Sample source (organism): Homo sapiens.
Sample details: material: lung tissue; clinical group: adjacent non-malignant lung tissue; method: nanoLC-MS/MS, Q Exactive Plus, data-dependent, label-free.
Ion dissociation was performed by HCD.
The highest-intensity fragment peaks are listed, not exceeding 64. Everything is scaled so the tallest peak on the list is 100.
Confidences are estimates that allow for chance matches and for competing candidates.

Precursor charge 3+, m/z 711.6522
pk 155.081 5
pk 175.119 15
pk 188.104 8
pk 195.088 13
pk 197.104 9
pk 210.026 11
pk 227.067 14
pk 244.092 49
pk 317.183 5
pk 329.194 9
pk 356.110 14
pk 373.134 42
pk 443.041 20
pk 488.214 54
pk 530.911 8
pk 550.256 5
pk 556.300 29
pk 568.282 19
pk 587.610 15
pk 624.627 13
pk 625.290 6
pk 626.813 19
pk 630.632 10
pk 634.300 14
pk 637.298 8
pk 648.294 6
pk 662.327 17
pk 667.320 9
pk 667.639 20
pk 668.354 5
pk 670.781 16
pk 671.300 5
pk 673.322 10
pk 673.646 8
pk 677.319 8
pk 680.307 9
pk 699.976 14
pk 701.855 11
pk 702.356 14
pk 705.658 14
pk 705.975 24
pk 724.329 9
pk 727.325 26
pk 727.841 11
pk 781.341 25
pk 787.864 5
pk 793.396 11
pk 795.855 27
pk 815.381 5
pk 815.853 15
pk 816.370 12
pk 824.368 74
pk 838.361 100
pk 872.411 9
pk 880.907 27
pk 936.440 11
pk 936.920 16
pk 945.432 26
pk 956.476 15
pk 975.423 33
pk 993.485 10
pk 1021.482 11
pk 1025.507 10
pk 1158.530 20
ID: DQELGHLNNHHGGSSSSGGSR
Estimated confidence: firm
PTMs: none; Theoretical neutral mass: 2131.9380 Da; Precursor mass error: -1.5 ppm; Explained intensity: 66%; Cleavages seen: 14 of 20; Source protein: EMILIN-1 (EMILIN1, Q9Y6C2); Location: 255-275; Measured neutral mass: 2131.935 Da; Order taken from the database: D1-Q2, S16-S20
Annotated peaks: 175.12 y1, 195.09 internal GH, 227.07 b2-17, 244.09 b2, 356.11 b3-17, 373.13 b3, 488.21 y11(2+), 550.26 y6, 587.61 y18(3+), 637.30 y7, 648.29 b11(2+), 670.78 y14(2+), 680.31 b6, 705.66 prec-18(3+), 705.98 prec-17(3+), 724.33 y8, 727.33 y15(2+), 781.34 y9, 793.40 b7, 795.86 y16(2+), 815.85 y17-17(2+), 824.37 y17(2+), 838.36 y10, 872.41 y18-17(2+), 880.91 y18(2+), 936.44 y19-18(2+), 936.92 y19-17(2+), 945.43 y19(2+), 975.42 y11, 1021.48 b9, 1158.53 b10